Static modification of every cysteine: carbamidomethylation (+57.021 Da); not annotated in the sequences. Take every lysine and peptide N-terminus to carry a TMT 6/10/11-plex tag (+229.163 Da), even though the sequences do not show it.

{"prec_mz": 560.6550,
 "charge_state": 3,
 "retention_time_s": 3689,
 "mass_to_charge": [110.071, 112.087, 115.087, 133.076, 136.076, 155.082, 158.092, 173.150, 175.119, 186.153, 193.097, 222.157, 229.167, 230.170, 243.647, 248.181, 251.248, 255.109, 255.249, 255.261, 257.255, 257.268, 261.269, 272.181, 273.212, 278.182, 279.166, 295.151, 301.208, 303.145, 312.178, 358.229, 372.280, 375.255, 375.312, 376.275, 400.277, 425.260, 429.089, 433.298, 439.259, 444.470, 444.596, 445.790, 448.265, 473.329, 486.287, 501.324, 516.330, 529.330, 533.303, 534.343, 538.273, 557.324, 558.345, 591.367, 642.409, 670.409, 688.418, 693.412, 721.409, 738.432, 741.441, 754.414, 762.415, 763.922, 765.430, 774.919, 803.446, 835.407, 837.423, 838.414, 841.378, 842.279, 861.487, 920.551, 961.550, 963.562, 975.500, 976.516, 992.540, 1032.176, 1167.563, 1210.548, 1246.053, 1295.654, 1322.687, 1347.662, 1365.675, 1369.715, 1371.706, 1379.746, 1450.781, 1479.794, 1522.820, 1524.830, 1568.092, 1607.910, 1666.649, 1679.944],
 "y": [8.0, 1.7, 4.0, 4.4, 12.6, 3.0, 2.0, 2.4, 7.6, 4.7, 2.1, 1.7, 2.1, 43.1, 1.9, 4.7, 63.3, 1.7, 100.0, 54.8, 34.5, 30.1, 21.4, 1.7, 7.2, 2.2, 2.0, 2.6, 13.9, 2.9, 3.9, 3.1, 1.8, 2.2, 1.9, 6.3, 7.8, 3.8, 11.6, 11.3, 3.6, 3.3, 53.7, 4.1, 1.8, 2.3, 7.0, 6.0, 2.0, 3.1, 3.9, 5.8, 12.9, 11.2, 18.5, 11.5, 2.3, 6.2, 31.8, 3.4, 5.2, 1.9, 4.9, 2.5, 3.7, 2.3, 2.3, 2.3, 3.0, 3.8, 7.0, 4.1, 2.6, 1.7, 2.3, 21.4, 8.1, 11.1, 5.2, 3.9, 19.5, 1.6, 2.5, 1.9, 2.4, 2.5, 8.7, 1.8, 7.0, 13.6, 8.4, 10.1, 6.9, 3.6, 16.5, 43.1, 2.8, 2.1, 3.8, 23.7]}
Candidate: AVTGYRDPGTGK
Confidence in the match: near certain, 99%
PTMs: only the fixed ones | Formula: C68[13C]8H124N18[15N]2O22 | Precursor error: +1.4 ppm | Explained intensity: 27% | Bond coverage: 11 of 11 | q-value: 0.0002 | From protein: Desmoplakin a (A0A3Q2DHX6) | Protein positions: 1730-1741 | Order not shown by the fragments: none
Explained peaks:
230.170: cleaved tag
688.418: y5
1679.944: parent
992.540: b7
558.345: b4
301.208: b1
136.076: imm. Y
591.367: y4
433.298: y2
1379.746: y11
400.277: b2
273.212: a1
376.275: y1
670.409: y5-H2O
501.324: b3
534.343: y3
721.409: b5
439.259: b6(2+)
693.412: a5
803.446: y6
473.329: a3
516.330: y3-H2O
372.280: a2
112.087: imm. R-NH3

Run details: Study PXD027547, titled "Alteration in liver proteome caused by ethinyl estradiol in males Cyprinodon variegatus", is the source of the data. The analysed material came from Cyprinodon variegatus. Experimental condition: run type: fraction series; material: liver; sex: male; TMT mix: 5 ethinyl estradiol 100 ng/L pools and 5 solvent control (DMSO) pools; time: 7 days exposure. Enzyme: trypsin. MS instrument: LTQ Orbitrap Elite.